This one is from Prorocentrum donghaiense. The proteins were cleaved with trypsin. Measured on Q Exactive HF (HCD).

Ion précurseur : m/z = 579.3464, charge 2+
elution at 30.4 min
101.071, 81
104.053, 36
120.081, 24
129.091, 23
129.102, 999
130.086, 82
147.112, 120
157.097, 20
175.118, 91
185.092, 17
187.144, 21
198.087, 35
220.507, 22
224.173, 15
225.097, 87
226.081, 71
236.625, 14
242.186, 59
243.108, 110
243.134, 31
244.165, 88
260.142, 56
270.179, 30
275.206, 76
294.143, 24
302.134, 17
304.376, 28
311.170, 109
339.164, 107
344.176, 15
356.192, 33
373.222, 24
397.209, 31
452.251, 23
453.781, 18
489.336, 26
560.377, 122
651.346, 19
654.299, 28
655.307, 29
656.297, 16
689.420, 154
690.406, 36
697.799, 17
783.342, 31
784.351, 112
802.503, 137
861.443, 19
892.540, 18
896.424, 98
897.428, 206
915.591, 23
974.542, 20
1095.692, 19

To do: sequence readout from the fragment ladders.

The precursor appears at m/z 579.3464 with charge 2+; its neutral mass is 1156.678 Da.

In the y series, reading runs from the C-terminus and begins at water plus a proton (19.018):
y1 147.112: +128.094 = K
y2 275.206: +128.094 = K
y4 489.336: +214.130 = maybe L/I + T; order not shown
y5 560.377: +71.041 = A
y6 689.420: +129.043 = E
y7 802.503: +113.083 = L/I
y8 915.591: +113.088 = L/I
MH+ minus the last y ion: 242.09 = maybe N + Q; order not shown

Start at 1.007 (a proton) and follow the b series from the N-terminus:
b2 243.108: +242.101 = maybe N + Q; order not shown
b3 356.192: +113.084 = L/I

Together the steps give (242.101 Da)LLEA(214.130 Da)KK, with each open stretch written as its mass. Mass does not tell L from I, so L stands for either.

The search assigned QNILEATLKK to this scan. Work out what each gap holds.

QN weighs 242.102, for the gap of 242.101.
TL weighs 214.132, for the gap of 214.130.
Its calculated mass is 1156.682 Da, and the precursor gives 1156.678.

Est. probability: 0.99
Ions assigned: a(1) = 101.071, y(1)-H2O = 129.102, y(1)-NH3 = 130.086, y(1) = 147.112, b(2)-H2O = 225.097, b(2)-NH3 = 226.081, b(2) = 243.108, y(2) = 275.206, internal EAT = 302.134, b(3)-NH3 = 339.164, b(3) = 356.192, b(4)-NH3 = 452.251, y(4) = 489.336, y(5) = 560.377, b(6)-H2O = 651.346, y(6) = 689.420, y(7) = 802.503, y(8) = 915.591